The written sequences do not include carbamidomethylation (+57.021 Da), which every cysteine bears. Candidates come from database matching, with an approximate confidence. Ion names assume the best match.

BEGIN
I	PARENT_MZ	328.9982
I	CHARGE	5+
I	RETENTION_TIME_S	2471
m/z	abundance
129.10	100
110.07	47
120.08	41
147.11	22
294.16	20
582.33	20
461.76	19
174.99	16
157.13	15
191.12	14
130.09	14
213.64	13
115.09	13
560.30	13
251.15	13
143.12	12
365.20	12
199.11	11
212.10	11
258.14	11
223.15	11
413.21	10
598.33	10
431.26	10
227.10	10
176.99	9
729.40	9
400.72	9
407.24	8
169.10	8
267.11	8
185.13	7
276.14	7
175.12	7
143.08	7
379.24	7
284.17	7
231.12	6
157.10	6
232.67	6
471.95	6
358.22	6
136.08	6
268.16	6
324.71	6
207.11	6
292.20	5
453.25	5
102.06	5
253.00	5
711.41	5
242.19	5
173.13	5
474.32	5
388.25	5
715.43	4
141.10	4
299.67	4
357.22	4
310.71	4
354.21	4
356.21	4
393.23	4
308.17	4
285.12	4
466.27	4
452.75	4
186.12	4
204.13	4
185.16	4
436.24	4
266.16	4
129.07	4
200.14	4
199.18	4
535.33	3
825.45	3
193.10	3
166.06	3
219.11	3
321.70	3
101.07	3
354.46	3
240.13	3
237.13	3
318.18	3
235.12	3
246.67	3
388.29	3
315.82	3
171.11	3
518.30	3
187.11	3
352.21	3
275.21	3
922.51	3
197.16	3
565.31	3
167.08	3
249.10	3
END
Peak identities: [(101.07, "a2"), (102.06, "imm E"), (110.07, "imm H"), (129.07, "b2"), (129.10, "y1-H2O"), (130.09, "y1-NH3"), (147.11, "y1"), (200.14, "a3"), (207.11, "y3^2"), (258.14, "y2-H2O"), (294.16, "int GVH"), (299.67, "y5^2"), (308.17, "y8^3"), (356.21, "y6^2"), (379.24, "int HIK"), (407.24, "int GVHI"), (413.21, "y3"), (452.75, "y8-H2O^2"), (453.25, "y8-NH3^2"), (461.76, "y8^2"), (471.95, "y12^3"), (518.30, "y9^2"), (598.33, "y5"), (711.41, "y6"), (825.45, "y7"), (922.51, "y8")]
Shortlist:
* AGVHIKLPNLGKHEK [confident]
Chemical formula: C74H125N23O19 | Error: +1.5 ppm | Bond coverage: 9 of 14 | Protein match: Creatine kinase B-type (CKB, P12277) | Location: 293-307 | Precursor neutral mass: 1639.955 Da | Stretches of unproven order: A1-G2, H4-K6, G11-K12, H13-E14

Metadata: Organism(s): Homo sapiens. The proteins had been digested by trypsin. Fragmented using HCD.